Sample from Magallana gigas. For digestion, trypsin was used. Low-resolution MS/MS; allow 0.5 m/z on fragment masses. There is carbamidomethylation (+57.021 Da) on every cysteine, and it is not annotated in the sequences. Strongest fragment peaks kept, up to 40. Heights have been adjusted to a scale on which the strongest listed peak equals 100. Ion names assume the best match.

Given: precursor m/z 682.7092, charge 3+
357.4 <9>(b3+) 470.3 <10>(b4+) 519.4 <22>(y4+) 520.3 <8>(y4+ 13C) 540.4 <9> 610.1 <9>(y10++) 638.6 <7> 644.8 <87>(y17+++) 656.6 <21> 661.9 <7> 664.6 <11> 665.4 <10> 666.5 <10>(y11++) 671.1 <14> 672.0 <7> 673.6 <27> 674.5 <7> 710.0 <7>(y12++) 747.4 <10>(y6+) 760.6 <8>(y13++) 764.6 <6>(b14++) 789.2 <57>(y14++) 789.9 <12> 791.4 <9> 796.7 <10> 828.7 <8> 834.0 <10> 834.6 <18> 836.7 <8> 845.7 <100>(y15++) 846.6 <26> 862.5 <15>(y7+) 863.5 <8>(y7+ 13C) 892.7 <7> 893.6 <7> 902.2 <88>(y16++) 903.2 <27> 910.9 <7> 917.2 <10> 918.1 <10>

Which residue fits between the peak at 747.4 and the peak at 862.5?
The spacing of 115.1 matches aspartate (D), whose residue mass is 115.0.

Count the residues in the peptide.
Length: 18 residues.

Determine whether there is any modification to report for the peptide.
No reportable modification.

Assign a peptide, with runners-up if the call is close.
DKILGTSLENLDLDPFKK 0.99

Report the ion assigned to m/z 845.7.
m/z 845.7 is assigned as y15++, that is, the last 15 residues (LGTSLENLDLDPFKK), charge 2+.

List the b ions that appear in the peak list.
b3, b4 and b14.